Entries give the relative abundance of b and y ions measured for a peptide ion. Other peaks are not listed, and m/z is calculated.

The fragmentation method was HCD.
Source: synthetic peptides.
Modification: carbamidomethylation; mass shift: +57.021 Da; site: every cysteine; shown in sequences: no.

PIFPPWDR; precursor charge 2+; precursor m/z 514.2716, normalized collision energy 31
175.1190 51 y1
211.1441 99 b2
287.1426 2 y4++
290.1459 27 y2
335.6690 29 y5++
358.2125 20 b3
409.2032 4 y6++
455.2653 2 b4
573.2780 32 y4
670.3307 100 y5
817.3992 93 y6
930.4832 19 y7

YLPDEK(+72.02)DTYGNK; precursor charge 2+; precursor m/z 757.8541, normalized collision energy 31
147.1128 16 y1
261.1557 8 y2
277.1547 10 b2
318.1772 11 y3
481.2405 6 y4
582.2882 13 y5
619.7804 100 y10++
676.3224 3 y11++
697.3151 11 y6
818.3931 1 b6
897.4312 7 y7
1026.4739 16 y8
1141.5007 10 y9
1238.5536 30 y10
1254.5525 1 b10
1351.6376 1 y11

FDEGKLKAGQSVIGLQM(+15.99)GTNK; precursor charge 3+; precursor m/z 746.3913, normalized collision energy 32
131.0815 1 y2++
147.1128 8 y1
261.1557 10 y2
263.1026 1 b2
362.2034 2 y3
419.2249 12 y4
432.7158 1 y8++
489.2579 1 y9++
566.2603 15 y5
694.3188 19 y6
774.4141 1 y15++
807.4029 13 y7
864.4244 100 y8
977.5084 72 y9
1076.5769 21 y10

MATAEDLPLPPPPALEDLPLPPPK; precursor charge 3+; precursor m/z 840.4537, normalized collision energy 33
147.1128 3 y1
171.1128 1 y3++
203.0849 5 b2
244.1656 12 y2
304.1326 6 b3
341.2183 40 y3
375.1697 2 b4
438.2711 100 y4
504.2122 4 b5
551.3552 1 y5
619.2392 11 b6
643.8714 4 y12++
648.4079 15 y6
692.3978 34 y13++
732.3232 22 b7
740.9241 25 y14++
761.4920 10 y7
789.4505 44 y15++
829.3760 17 b8
876.5189 6 y8
942.4601 26 b9
1005.5615 8 y9
1039.5128 3 b10
1118.6456 5 y10
1136.5657 1 b11
1189.6827 4 y11
1286.7355 21 y12
1383.7882 26 y13
1480.8409 15 y14
1577.8938 7 y15

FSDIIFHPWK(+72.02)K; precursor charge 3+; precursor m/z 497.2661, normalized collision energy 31
147.1128 45 y1
235.1077 41 b2
315.6841 11 y4++
347.2289 36 y2
350.1347 28 b3
384.2136 29 y5++
457.7478 13 y6++
514.2898 30 y7++
533.3082 23 y3
570.8318 23 y8++
576.3028 11 b5
628.3453 18 y9++
630.3610 100 y4
671.8613 30 y10++
723.3712 1 b6
767.4199 28 y5
860.4301 1 b7
914.4883 35 y6
1027.5724 28 y7

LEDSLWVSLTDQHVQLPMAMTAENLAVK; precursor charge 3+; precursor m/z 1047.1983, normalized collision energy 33
147.1128 25 y1
243.1339 36 b2
246.1812 6 y2
317.2183 17 y3
358.1609 17 b3
445.1929 26 b4
544.3453 14 y5
558.2770 12 b5
638.3254 10 y12++
744.3563 12 b6
976.5132 9 y9
1105.5691 8 y20++
1149.0851 25 y21++
1178.5908 8 y11
1198.6193 14 y22++
1275.6436 100 y12
1291.6589 22 y23++
1388.7277 25 y13
1447.7068 11 b26++
1516.7863 19 y14
1615.8546 14 y15

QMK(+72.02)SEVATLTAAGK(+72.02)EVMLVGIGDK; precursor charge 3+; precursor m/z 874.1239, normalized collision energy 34
147.1128 42 y1
260.1064 15 b2
262.1397 14 y2
319.1612 55 y3
388.1864 13 b6++
432.2453 16 y4
460.2224 21 b3
489.2667 100 y5
588.3351 51 y6
701.4192 21 y7
775.3655 27 b6
832.4597 48 y8
846.4026 37 b7
931.5281 31 y9
947.4503 32 b8
1060.5707 35 y10
1317.7083 48 y12
1388.7454 24 y13

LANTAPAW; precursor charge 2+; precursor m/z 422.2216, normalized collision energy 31
185.1284 22 b2
205.0972 100 y1
276.1343 46 y2
299.1714 5 b3
373.1870 46 y3
400.2191 16 b4
444.2242 5 y4
471.2562 37 b5
568.3090 3 b6
639.3461 13 b7

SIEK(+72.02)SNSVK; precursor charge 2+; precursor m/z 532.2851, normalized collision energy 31
147.1128 16 y1
201.1234 43 b2
246.1812 3 y2
330.1660 12 b3
333.2133 9 y3
366.1821 1 b6++
367.7058 3 y6++
432.2271 5 y7++
447.2562 8 y4
488.7691 6 y8++
530.2820 3 b4
534.2882 42 y5
617.3141 1 b5
731.3570 1 b6
734.4043 29 y6
818.3890 1 b7
863.4469 100 y7
917.4575 1 b8

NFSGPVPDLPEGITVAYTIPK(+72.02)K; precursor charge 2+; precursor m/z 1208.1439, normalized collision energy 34
147.1128 4 y1
262.1186 23 b2
347.2289 11 y2
349.1506 6 b3
406.1721 3 b4
444.2816 100 y3
503.2249 5 b5
557.3657 11 y4
602.2933 10 b6
658.4134 7 y5
821.4767 8 y6
892.5139 11 y7
991.5823 5 y8
1092.6299 9 y9
1262.7355 7 y11
1488.8308 26 y13
1601.9149 5 y14
1813.9946 15 y16

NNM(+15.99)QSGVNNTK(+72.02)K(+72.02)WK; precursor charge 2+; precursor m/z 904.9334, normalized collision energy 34
147.1128 32 y1
229.0931 88 b2
333.1921 79 y2
376.1285 57 b3
533.3082 100 y3
733.4243 71 y4
948.5149 43 y6
1062.5579 90 y7
1218.6477 75 y9
1305.6797 80 y10